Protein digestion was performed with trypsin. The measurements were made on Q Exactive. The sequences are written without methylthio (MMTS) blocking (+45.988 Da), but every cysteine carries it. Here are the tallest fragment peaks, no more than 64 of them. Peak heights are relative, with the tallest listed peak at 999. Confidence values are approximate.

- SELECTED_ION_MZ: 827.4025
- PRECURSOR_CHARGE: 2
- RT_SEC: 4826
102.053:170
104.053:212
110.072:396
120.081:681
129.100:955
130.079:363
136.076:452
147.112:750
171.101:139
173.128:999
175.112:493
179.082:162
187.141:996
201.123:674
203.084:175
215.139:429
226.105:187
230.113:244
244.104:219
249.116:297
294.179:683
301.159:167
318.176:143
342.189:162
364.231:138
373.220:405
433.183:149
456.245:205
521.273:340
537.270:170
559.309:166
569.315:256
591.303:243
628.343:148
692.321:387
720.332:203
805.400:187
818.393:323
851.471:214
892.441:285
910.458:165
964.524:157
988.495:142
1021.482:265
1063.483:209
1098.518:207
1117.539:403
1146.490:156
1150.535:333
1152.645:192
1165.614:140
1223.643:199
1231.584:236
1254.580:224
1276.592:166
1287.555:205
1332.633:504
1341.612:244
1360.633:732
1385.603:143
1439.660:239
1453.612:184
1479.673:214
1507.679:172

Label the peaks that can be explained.
* 187.141 = a2
* 147.112 = y1
* 1360.633 = b11
* 294.179 = y2
* 120.081 = imm(F)
* 1332.633 = a11
* 136.076 = imm(Y)
* 215.139 = b2
* 1117.539 = b9
* 818.393 = precursor-18(2+)
* 1439.660 = y11
* 1231.584 = b10
* 1063.483 = y8
* 720.332 = y11(2+)
* 1507.679 = b12
* 537.270 = y4
* 102.053 = imm(E)
* 1276.592 = y10
* 988.495 = b8

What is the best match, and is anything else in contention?
TLYGRPNWENEFK 99%

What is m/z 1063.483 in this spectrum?
The peak at m/z 1063.483 belongs to y8, i.e. the last 8 residues (PNWENEFK), charge 1+.

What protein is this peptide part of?
NADPH oxidase 2 (CYBB, A0A8V0X3X3), residues 518 to 530 (shared; other genes: 1).

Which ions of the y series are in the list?
y1, y2, y4, y8, y10 and y11.

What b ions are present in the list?
b2, b8, b9, b10, b11 and b12.